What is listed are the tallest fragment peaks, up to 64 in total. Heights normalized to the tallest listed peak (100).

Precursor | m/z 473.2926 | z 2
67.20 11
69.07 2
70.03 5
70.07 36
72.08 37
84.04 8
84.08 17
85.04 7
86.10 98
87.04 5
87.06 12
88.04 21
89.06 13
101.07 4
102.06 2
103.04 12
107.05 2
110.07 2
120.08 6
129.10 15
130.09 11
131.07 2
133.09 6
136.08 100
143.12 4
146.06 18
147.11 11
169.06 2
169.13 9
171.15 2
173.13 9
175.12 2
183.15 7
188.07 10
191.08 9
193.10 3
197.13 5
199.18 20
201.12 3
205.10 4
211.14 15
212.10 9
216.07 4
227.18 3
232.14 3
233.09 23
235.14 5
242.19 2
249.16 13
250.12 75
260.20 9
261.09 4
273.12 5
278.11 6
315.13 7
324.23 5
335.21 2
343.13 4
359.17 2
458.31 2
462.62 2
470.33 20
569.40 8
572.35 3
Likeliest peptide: NYVVPLLK, 95%
Modifications: none; Molecular formula: C46H76N10O11; Monoisotopic mass: 944.5695 Da; Mass error: +1.2 ppm; Matched intensity: 67%; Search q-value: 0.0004; Protein match: Radical SAM/CxCxxxxC motif protein YfkAB (yfkAB, A0A0B6AJ14); Residues: 94-101; Neutral mass: 944.571 Da
Fragment annotation:
70.07 → Imm-P
72.08 → Imm-V
84.08 → Imm-K-NH3
86.10 → Imm-L/I
87.06 → a1
129.10 → y1-H2O
130.09 → y1-NH3
136.08 → Imm-Y
147.11 → y1
169.13 → internal VP-CO
183.15 → internal PL-CO
197.13 → internal VP
199.18 → internal LL-CO
211.14 → internal PL
227.18 → internal LL
242.19 → y2-H2O
250.12 → a2
260.20 → y2
261.09 → b2-NH3
278.11 → b2
324.23 → internal PLL
359.17 → b3-H2O
470.33 → y4
569.40 → y5

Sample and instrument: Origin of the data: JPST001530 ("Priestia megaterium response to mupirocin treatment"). Organism(s): Priestia megaterium NBRC 15308 = ATCC 14581. Recorded for this sample: strain: NBRC 15308 (ATCC 14581). Protease: trypsin. Spectra were acquired on Q Exactive.